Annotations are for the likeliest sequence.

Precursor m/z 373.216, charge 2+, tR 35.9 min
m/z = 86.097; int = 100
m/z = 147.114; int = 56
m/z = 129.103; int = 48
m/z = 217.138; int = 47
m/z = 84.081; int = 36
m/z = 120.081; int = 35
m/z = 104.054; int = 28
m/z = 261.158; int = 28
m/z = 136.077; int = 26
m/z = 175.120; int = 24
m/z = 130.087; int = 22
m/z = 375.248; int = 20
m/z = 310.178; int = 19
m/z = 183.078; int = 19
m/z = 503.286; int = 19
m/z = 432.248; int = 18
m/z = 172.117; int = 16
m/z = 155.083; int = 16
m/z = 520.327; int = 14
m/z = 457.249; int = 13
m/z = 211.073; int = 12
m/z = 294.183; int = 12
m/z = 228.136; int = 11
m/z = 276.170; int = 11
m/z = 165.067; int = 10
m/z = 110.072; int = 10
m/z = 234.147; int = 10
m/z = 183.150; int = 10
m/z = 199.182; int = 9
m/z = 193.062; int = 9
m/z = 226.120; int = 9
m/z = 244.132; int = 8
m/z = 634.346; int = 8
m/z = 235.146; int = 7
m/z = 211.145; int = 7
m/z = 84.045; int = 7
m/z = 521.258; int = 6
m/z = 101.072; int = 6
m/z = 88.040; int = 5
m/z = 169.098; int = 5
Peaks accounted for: no ion series assigned
Candidates: unknown

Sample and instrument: Species: Bombyx mori. Recorded for this sample: material: whole animal; time: egg, freshly laid (white); stage: egg. Proteolytic enzyme: trypsin. The spectra come from Orbitrap Exploris 480, and fragmentation was by HCD.